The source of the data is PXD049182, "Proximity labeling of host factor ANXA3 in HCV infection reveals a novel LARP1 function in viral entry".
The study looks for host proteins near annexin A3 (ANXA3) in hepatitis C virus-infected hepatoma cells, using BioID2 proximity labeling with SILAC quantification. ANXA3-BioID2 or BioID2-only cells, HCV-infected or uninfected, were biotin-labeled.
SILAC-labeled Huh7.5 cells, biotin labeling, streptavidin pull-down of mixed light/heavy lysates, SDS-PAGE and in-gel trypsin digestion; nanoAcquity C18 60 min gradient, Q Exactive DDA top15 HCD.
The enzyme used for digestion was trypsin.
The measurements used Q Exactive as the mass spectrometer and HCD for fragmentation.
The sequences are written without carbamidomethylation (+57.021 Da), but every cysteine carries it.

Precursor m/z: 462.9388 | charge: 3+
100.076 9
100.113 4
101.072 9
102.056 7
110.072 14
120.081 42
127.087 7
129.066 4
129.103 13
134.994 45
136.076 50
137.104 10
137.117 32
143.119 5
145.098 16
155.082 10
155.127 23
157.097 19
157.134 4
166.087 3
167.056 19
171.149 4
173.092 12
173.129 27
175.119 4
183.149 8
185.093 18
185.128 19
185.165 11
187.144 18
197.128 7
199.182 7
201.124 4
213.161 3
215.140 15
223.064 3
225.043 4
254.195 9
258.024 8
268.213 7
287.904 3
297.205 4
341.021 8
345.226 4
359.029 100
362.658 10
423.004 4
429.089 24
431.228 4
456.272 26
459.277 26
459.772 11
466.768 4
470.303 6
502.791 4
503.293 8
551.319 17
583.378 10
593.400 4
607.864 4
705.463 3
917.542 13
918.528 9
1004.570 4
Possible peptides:
1. ATLPSPDK(+8)LPGFK(+8): secure
Modifications: a heavy SILAC label on K8 and a heavy SILAC label on K13 | Calculated monoisotopic mass: 1385.7889 Da | Share of listed intensity explained: 28% | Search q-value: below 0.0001 | Protein match: Ubiquitin-like modifier-activating enzyme 1 (UBA1, P22314) | Location: 831-843 | Order taken from the database: A1-T2, P6-D7, K8-L9, P10-F12
Peaks accounted for: 155.127 y1, 456.272 y4, 705.463 y6, 917.542 y8, 459.277 y8 2+, 1004.570 y9, 502.791 y9 2+, 551.319 y10 2+, 607.864 y11 2+, 173.092 b2, 137.117 y1-H2O, 155.082 b2-H2O, 145.098 a2, 120.081 Imm-F